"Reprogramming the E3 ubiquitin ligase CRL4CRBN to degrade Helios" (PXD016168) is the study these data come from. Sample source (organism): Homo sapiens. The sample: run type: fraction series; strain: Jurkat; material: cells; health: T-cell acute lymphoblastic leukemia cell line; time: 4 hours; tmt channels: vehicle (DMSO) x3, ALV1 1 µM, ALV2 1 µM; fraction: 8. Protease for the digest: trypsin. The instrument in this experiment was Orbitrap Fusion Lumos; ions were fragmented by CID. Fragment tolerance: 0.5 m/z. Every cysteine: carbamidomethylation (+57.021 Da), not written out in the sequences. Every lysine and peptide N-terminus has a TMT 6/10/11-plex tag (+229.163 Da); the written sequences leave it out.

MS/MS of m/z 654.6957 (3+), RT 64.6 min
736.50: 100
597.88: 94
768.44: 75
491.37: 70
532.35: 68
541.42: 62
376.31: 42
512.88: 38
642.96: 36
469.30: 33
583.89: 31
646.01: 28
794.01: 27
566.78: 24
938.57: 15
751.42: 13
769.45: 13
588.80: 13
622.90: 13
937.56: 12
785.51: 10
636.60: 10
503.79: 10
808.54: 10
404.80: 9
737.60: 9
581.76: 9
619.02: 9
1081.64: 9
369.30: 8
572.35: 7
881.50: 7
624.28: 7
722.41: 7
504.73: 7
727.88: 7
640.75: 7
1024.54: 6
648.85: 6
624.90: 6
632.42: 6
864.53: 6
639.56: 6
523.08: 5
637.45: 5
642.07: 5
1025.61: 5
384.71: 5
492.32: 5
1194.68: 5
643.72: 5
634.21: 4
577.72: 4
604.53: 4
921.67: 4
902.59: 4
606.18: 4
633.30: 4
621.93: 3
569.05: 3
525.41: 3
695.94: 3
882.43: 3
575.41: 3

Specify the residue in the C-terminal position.
It is lysine (K).

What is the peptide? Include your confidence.
HASVLAESGINYDK
Estimated probability: 99%
Other candidates: none in contention

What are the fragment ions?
[(369.30, "b5++"), (376.31, "y1+"), (384.71, "y4++"), (404.80, "b6++"), (469.30, "b7++"), (491.37, "y2+"), (492.32, "y2+ isotope"), (503.79, "b8-H2O++"), (512.88, "b8++"), (525.41, "b3+"), (532.35, "b9-H2O++"), (541.42, "b9++"), (588.80, "b10-H2O++"), (597.88, "b10++"), (624.28, "b4+"), (646.01, "b11-H2O++"), (736.50, "b12++"), (751.42, "y4-NH3+"), (768.44, "y4+"), (769.45, "y4+ isotope"), (794.01, "b13++"), (808.54, "b6+"), (864.53, "y5-NH3+"), (881.50, "y5+"), (882.43, "y5+ isotope"), (937.56, "b7+"), (938.57, "y6+"), (1024.54, "b8+"), (1081.64, "b9+"), (1194.68, "b10+")]

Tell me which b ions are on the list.
b3, b4, b5, b6, b7, b8, b9, b10, b12 and b13.

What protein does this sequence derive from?
E1A-binding protein p400 (EP400, Q96L91), residues 2494 to 2507.

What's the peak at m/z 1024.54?
m/z 1024.54 = b8+; the first 8 residues (HASVLAES), charge 1+.

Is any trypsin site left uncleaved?
Zero.